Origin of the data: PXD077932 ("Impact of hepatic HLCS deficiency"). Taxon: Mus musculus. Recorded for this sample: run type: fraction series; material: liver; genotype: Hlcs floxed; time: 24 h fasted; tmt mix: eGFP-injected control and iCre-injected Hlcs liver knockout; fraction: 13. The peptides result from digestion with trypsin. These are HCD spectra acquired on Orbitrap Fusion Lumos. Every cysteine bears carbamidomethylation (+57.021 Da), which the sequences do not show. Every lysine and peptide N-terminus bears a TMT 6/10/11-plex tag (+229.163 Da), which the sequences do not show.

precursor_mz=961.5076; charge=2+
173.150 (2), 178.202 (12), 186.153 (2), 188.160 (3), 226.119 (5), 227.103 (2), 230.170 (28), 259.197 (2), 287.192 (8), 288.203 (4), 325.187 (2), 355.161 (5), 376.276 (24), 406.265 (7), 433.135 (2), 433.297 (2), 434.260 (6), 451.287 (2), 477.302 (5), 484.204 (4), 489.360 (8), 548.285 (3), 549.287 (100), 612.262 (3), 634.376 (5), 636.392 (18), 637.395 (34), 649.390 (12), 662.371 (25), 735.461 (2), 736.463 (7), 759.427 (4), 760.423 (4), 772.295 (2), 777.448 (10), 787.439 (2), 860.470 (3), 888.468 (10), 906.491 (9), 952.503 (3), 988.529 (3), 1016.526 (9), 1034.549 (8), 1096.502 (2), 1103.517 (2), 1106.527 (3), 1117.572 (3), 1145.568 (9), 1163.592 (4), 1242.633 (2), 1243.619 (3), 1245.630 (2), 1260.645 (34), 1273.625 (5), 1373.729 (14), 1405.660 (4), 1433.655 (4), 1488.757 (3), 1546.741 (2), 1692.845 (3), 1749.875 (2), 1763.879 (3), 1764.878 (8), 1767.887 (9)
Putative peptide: GFDLPEQEQCLK (secure, 99%)
Calculated monoisotopic mass: 1921.0021 Da
Precursor mass error: -0.8 ppm
Share of listed intensity explained: 74%
Bond coverage: 11 of 11
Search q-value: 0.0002
Protein: Interferon gamma inducible protein 47 (Ifi47, Q99M59)
Protein positions: 308-319
Protein's organism: Mus musculus
Measured neutral mass: 1921.001 Da
Order taken from the database: none
Peak labels:
227.103 → internal-PE
230.170 → cleaved tag
259.197 → a1
287.192 → b1
355.161 → internal-PEQ
376.276 → y1
406.265 → a2
434.260 → b2
484.204 → internal-PEQE
489.360 → y2
549.287 → b3
612.262 → internal-PEQEQ
634.376 → a4
649.390 → y3
662.371 → b4
759.427 → b5
760.423 → y4-NH3
772.295 → internal-PEQEQC
777.448 → y4
860.470 → a6
888.468 → b6
906.491 → y5
952.503 → precursor-H2O^2+
988.529 → a7
1016.526 → b7
1034.549 → y6
1117.572 → a8
1145.568 → b8
1163.592 → y7
1242.633 → y8-H2O
1243.619 → y8-NH3
1245.630 → a9
1260.645 → y8
1273.625 → b9
1373.729 → y9
1405.660 → a10
1433.655 → b10
1488.757 → y10
1546.741 → b11